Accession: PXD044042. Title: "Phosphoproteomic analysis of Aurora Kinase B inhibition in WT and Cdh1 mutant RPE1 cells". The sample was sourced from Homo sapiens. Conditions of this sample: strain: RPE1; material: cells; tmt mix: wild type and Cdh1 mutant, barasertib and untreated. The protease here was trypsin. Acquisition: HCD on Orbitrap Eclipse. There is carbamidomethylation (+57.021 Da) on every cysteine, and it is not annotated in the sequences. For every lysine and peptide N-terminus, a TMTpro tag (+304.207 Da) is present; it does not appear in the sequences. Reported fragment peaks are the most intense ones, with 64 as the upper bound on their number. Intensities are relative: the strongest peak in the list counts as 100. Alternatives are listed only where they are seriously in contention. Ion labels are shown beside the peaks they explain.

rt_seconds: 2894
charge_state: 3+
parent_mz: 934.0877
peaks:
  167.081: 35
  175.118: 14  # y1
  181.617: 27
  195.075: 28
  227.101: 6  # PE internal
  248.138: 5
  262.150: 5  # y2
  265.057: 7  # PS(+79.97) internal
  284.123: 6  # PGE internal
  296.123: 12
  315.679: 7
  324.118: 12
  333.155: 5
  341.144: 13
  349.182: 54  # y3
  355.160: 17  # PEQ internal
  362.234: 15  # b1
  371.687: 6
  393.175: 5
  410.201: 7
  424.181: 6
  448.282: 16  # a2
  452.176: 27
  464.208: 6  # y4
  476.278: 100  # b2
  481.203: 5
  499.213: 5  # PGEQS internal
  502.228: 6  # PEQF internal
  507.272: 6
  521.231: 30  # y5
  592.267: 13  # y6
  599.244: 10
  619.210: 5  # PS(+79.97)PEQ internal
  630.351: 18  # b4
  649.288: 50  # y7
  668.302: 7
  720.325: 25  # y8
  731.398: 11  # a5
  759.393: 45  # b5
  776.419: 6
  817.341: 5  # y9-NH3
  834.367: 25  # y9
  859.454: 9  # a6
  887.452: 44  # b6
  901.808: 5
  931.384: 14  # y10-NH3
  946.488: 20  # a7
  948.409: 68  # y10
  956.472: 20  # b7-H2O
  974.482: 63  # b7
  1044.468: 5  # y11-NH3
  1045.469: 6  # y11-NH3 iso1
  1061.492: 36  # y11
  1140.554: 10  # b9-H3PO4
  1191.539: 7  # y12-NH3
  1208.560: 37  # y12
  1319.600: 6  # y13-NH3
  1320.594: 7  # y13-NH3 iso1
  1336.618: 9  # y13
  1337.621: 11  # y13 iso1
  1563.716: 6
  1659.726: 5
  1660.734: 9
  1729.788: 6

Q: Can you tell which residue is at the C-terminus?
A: Arginine [R].

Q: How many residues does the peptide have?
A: Its length is 24 residues.

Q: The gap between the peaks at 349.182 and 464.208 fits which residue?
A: Difference 115.026, in line with aspartate (D) (residue mass 115.027).

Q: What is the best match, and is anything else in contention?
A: GNPGEQSPS(+79.97)PEQFINNAGAGDSSR [95%]

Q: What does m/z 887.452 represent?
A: Ion: b6. m/z: 887.452. Corresponds to the first 6 residues (GNPGEQ), charge 1+.

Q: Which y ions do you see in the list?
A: y1, y2, y3, y4, y5, y6, y7, y8, y9, y10, y11, y12 and y13.